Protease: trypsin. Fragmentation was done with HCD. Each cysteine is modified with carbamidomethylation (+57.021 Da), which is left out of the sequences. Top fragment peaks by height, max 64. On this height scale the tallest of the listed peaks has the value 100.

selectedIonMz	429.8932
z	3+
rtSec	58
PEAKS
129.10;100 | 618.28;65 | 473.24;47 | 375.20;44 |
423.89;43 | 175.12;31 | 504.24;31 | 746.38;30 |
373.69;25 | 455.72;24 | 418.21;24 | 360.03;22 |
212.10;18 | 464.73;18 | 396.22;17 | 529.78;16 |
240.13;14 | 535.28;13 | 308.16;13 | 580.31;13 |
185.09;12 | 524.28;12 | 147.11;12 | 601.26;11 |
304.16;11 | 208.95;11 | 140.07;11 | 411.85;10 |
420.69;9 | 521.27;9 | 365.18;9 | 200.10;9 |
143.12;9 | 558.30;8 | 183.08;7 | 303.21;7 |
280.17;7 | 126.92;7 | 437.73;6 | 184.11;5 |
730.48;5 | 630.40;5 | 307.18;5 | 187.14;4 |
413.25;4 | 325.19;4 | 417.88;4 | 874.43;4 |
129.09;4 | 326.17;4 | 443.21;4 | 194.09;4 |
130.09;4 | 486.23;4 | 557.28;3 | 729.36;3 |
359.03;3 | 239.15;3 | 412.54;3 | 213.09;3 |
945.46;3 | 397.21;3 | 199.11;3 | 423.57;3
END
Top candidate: QTIAQKNEAER
Certainty: 0.99
Other contenders: none found
Modifications: none
Monoisotopic mass: 1286.6579 Da
Share of listed intensity explained: 56%
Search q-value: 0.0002
Residues whose order the peaks leave open: none
Annotated peaks: y1 at 175.12 | y2 at 304.16 | y3 at 375.20 | y4 at 504.24 | y5 at 618.28 | y6 at 746.38 | y6++ at 373.69 | y7 at 874.43 | y7++ at 437.73 | y8 at 945.46 | y8++ at 473.24 | y9++ at 529.78 | y10++ at 580.31 | b10++ at 557.28 | y4-H2O at 486.23 | y5-NH3 at 601.26 | y6-NH3 at 729.36 | y6-NH3++ at 365.18 | y8-NH3++ at 464.73 | y9-NH3++ at 521.27 | b2-H2O at 212.10 | b2-NH3 at 213.09 | b3-H2O at 325.19 | b3-NH3 at 326.17 | b4-H2O at 396.22 | b4-NH3 at 397.21 | b5-H2O at 524.28 | parent-H2O+++ at 423.89 | internal AQ at 200.10